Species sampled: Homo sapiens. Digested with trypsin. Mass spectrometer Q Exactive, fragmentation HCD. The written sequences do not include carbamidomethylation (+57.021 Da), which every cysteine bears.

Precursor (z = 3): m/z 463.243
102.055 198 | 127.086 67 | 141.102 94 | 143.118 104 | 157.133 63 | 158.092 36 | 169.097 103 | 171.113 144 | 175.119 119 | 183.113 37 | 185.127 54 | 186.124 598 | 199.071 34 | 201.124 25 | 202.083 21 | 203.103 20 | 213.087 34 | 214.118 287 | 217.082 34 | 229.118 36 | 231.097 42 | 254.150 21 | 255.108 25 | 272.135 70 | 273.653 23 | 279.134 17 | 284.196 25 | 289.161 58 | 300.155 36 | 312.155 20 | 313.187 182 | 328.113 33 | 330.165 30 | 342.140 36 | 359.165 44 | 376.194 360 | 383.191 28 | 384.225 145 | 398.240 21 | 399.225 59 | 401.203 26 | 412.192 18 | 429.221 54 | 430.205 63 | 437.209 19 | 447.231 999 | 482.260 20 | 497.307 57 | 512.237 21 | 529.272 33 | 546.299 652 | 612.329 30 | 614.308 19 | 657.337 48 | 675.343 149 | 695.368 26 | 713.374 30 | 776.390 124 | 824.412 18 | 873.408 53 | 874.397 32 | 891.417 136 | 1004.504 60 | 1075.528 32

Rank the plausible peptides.
NVVALDTEVASNR
Estimated confidence: very high
Also possible: none found

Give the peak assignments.
102.055 Imm-E, 143.118 int. VA-CO, 157.133 int. AL-CO, 158.092 y1-NH3, 171.113 int. VA, 175.119 y1, 185.127 int. AL, 186.124 a2, 199.071 int. DT-H2O, 201.124 int. LD-CO, 202.083 int. SN, 203.103 int. TE-CO, 213.087 int. TE-H2O, 214.118 b2, 217.082 int. DT, 229.118 int. LD, 231.097 int. TE, 272.135 y2-NH3, 273.653 y5 2+, 284.196 int. VAL, 289.161 y2, 300.155 int. ALD, 312.155 int. LDT-H2O, 313.187 b3, 330.165 int. LDT, 359.165 y3-NH3, 376.194 y3, 384.225 b4, 399.225 int. VALD, 401.203 int. ALDT, 429.221 y4-H2O, 430.205 y4-NH3, 437.209 y8-H2O 2+, 447.231 y4, 497.307 b5, 529.272 y5-NH3, 546.299 y5, 612.329 b6, 657.337 y6-H2O, 675.343 y6, 695.368 b7-H2O, 776.390 y7, 824.412 b8-H2O, 873.408 y8-H2O, 874.397 y8-NH3, 891.417 y8, 1004.504 y9, 1075.528 y10

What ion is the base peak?
What appears at m/z 447.231 is y4, namely the last 4 residues (ASNR), charge 1+.

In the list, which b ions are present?
b2, b3, b4, b5 and b6.